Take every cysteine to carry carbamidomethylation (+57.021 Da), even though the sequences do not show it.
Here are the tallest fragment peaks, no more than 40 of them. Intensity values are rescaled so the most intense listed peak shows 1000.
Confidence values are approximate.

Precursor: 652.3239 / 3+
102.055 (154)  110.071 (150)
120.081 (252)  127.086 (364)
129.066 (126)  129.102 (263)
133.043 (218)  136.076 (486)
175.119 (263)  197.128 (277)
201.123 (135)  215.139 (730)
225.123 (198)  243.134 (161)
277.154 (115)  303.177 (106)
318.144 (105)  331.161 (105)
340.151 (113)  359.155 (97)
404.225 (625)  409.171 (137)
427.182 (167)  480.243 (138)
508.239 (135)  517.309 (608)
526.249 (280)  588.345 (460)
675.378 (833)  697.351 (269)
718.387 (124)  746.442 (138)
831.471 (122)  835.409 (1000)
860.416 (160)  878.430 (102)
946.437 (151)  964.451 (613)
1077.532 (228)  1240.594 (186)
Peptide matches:
#1 EIDSVK[Carbamyl]YLECSALTQR 99%
Modifications: carbamylation on K6
Formula: C82H135N23O30S
Calculated monoisotopic mass: 1953.9466 Da
Share of listed intensity explained: 76%
Taxon: Homo sapiens
Order not fixed by the main ion series: E1-I2, D3-K6
Ions assigned: 102.055 a1; 133.043 immonium C(cam); 136.076 immonium Y; 175.119 y1; 215.139 a2; 225.123 b2-H2O; 243.134 b2; 277.154 YL internal; 303.177 y2; 340.151 b3-H2O; 404.225 y3; 427.182 b4-H2O; 517.309 y4; 526.249 b5-H2O; 588.345 y5; 675.378 y6; 697.351 b6-H2O; 835.409 y7; 860.416 b7-H2O; 878.430 b7; 946.437 y8-H2O; 964.451 y8; 1077.532 y9; 1240.594 y10

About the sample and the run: Species sampled: Homo sapiens. Conditions of this sample: clinical group: histologically normal; time: adult; material: CD4+ T cells; extract: SDS-PAGE gel protein fractionation; method: gel fractionation, LTQ Orbitrap Velos; fraction: 12. Protease used: trypsin. Peptide fragmentation: HCD.